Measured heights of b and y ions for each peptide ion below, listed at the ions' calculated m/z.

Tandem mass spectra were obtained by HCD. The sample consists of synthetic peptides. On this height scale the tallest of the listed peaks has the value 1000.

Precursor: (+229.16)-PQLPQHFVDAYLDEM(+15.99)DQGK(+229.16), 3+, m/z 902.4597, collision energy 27
[376.276,160] (y1);[412.213,30] (y5++);[433.297,290] (y2);[455.282,40] (b2);[465.772,530] (b6++);[539.306,630] (b7++);[561.356,260] (y3);[568.366,190] (b3);[588.840,500] (b8++);[646.353,840] (b9++)
[672.321,30] (y9++);[676.383,240] (y4);[681.872,1000] (b10++);[707.840,30] (y10++);[763.404,530] (b11++);[793.477,280] (b5);[819.946,270] (b12++);[823.418,150] (y5);[877.459,400] (b13++);[930.536,110] (b6)
[941.980,230] (b14++);[952.461,170] (y6);[1015.498,70] (b15++);[1067.488,330] (y7);[1069.507,60] (y16++);[1073.012,40] (b16++);[1077.604,30] (b7);[1176.673,30] (b8);[1180.572,170] (y8);[1291.700,40] (b9)
[1343.635,70] (y9);[1362.737,30] (b10);[1414.672,50] (y10);[1529.699,30] (y11)

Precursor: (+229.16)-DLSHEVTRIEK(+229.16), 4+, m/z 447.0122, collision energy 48
[341.690,70] (b4++);[345.197,1000] (b1);[376.276,160] (y1);[387.755,20] (y4++);[406.211,60] (b5++);[414.245,10] (y8+++);[438.279,30] (y5++);[458.281,340] (b2);[487.813,80] (y6++);[505.318,150] (y2)
[545.313,330] (b3);[552.335,90] (y7++);[618.402,90] (y3);[664.380,10] (y9++);[682.372,20] (b4)

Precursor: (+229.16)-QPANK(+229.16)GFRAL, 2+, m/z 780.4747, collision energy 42
[358.229,1000] (b1);[359.240,110] (y3);[455.282,50] (b2);[506.309,40] (y4);[526.319,80] (b3);[527.824,30] (b6++);[563.330,90] (y5);[601.358,60] (b7++);[601.864,330] (y9++);[640.362,100] (b4)
[679.409,80] (b8++);[920.588,70] (y6);[1034.631,60] (y7);[1105.668,40] (y8);[1201.709,30] (b7);[1202.721,850] (y9)

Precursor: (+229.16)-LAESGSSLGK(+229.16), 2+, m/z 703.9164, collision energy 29
[343.254,770] (b1);[376.276,220] (y1);[414.291,440] (b2);[433.297,370] (y2);[543.334,610] (b3);[546.381,280] (y3);[630.366,210] (b4);[633.413,130] (y4);[687.387,90] (b5);[720.445,120] (y5)
[774.419,250] (b6);[777.467,380] (y6);[861.452,260] (b7);[864.499,750] (y7);[974.536,260] (b8);[993.541,530] (y8);[1031.557,90] (b9);[1064.578,1000] (y9)

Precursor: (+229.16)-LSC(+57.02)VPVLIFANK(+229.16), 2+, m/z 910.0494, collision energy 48
[343.254,710] (b1);[376.276,280] (y1);[430.286,720] (b2);[490.319,210] (y2);[561.356,170] (y3);[590.317,1000] (b3);[689.385,390] (b4);[708.424,160] (y4);[786.438,40] (b5);[821.508,50] (y5)
[885.507,130] (b6);[934.592,20] (y6);[998.591,30] (b7);[1111.675,20] (b8);[1130.714,30] (y8)

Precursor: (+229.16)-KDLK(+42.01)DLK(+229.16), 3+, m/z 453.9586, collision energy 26
[245.184,20] (y2++);[376.276,450] (y1);[378.744,110] (b4++);[387.750,180] (y4++);[436.258,100] (b5++);[444.292,50] (y5++);[473.292,290] (b2);[489.360,400] (y2);[492.800,20] (b6++);[586.376,380] (b3)
[604.387,1000] (y3);[756.482,40] (b4);[774.492,40] (y4);[871.509,50] (b5)

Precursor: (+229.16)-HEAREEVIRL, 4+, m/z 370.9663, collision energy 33
[132.102,50] (y1);[184.118,790] (b1++);[201.147,20] (y3++);[241.808,90] (b4+++);[248.639,160] (b2++);[284.158,50] (b3++);[284.822,100] (b5+++);[288.203,1000] (y2);[327.837,280] (b6+++);[329.198,30] (y8+++)
[360.859,10] (b7+++);[362.209,150] (b4++);[367.229,930] (b1);[398.554,20] (b8+++);[401.287,990] (y3);[426.730,140] (b5++);[450.588,20] (b9+++);[457.775,120] (y7++);[491.251,940] (b6++);[493.293,730] (y8++)
[496.272,130] (b2);[500.355,270] (y4);[540.785,190] (b7++);[557.814,700] (y9++);[567.309,70] (b3);[629.398,90] (y5);[723.410,10] (b4);[758.441,80] (y6)

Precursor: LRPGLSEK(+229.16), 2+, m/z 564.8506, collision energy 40
[270.192,516] (b2);[376.276,403] (y1);[430.258,419] (y6++);[505.318,177] (y2);[508.309,65] (y7++);[592.350,468] (y3);[705.434,145] (y4);[753.425,97] (b7);[762.456,339] (y5);[859.509,1000] (y6)